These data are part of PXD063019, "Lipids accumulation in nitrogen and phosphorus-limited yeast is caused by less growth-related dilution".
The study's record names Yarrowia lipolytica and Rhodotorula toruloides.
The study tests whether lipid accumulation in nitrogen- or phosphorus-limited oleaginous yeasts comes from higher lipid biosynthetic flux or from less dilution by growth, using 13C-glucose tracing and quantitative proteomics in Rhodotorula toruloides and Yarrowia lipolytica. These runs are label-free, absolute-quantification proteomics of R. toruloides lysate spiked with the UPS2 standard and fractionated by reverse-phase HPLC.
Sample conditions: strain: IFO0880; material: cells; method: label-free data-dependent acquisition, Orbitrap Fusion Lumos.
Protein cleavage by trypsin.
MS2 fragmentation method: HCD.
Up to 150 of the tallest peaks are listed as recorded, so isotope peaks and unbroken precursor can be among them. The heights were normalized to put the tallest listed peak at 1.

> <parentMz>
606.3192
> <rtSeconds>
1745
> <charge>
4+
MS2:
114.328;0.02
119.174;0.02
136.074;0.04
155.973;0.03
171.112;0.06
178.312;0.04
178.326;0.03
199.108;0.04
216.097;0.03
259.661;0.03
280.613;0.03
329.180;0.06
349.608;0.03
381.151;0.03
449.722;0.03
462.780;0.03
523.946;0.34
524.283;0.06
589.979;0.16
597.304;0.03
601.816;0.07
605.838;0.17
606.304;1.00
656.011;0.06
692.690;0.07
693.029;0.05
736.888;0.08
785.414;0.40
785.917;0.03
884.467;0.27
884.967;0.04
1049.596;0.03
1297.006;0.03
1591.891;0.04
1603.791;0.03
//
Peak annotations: y_14^2+ (736.888), y_15^2+ +P (785.414), y_15^3+ (523.946), y_17^2+ +PT (884.467), y_17^3+ (589.979), y_19^3+ +PT (656.011), b_2 +QS (216.097), b_3 +L (329.180), precursor-H2O^4+ (601.816), int(PT-CO) (171.112), int(PT) (199.108), y_15^3+ isotope (524.283), y_15^2+ isotope (785.917), y_17^2+ isotope (884.967)
Assignment: QSLQPTPTPPPRPSHAQTAPSAR (confidence 90%)
Calculated monoisotopic mass: 2421.2513 Da
Precursor mass error: -1.5 ppm
Share of listed intensity explained: 48%
Protein: Proteophosphoglycan ppg4 (FGENESH: predicted gene_8.232, A0A0K3CMV7)